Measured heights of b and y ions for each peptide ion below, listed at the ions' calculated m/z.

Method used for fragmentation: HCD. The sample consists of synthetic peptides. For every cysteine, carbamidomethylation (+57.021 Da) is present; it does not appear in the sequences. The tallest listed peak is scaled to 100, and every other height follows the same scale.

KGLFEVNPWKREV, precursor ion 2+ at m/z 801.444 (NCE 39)
118.086	6	y1
186.124	28	b2
299.208	32	b3
403.230	30	y3
407.732	2	y6^2
446.276	17	b4
531.325	18	y4
575.319	20	b5
674.387	12	b6
717.404	13	y5
737.396	4	y12^2
788.430	10	b7
814.457	100	y6
928.500	61	y7
1027.568	45	y8
1156.611	33	y9
1303.679	28	y10
1416.763	4	y11
1473.785	7	y12

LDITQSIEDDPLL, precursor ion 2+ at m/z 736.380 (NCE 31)
132.102	20	y1
229.118	28	b2
245.186	24	y2
342.202	14	b3
342.239	100	y3
443.250	27	b4
457.266	11	y4
571.309	27	b5
658.341	26	b6
701.335	10	y6
814.419	3	y7
900.467	10	b8
901.451	7	y8
1015.494	7	b9
1130.521	50	b10

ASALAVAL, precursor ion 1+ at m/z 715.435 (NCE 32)
132.102	2	y1
159.076	10	b2
203.139	13	y2
230.114	54	b3
302.207	4	y3
343.198	52	b4
373.245	2	y4
414.235	100	b5
513.303	25	b6
584.340	6	b7

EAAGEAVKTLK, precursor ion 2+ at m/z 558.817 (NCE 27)
147.113	29	y1
201.087	46	b2
260.197	10	y2
272.124	14	b3
329.146	9	b4
330.226	2	y6^2
361.245	20	y3
394.747	5	y7^2
423.258	30	y8^2
458.188	7	b5
458.777	100	y9^2
489.340	30	y4
494.295	42	y10^2
529.225	6	b6
588.408	28	y5
628.294	6	b7
659.445	61	y6
756.389	1	b8
788.488	20	y7
845.509	64	y8
857.436	6	b9
916.546	61	y9
970.520	9	b10
987.583	3	y10

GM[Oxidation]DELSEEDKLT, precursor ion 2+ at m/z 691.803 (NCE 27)
120.066	37	y1
205.064	91	b2
233.150	37	y2
320.091	69	b3
361.245	29	y3
449.134	67	b4
467.740	1	y8^2
476.271	29	y4
562.218	59	b5
575.732	13	b10^2
589.775	2	y10^2
605.314	28	y5
632.274	28	b11^2
649.250	15	b6
663.292	3	y11^2
734.357	27	y6
778.292	10	b7
821.389	100	y7
907.335	9	b8
934.473	48	y8
1022.362	16	b9
1063.515	16	y9
1150.457	34	b10
1178.542	60	y10
1263.541	15	b11

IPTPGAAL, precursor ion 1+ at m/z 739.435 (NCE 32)
211.144	10	b2
274.176	2	y3
312.192	9	b3
428.250	100	y5
466.266	2	b5
529.298	9	y6
537.303	8	b6
608.340	11	b7
626.351	16	y7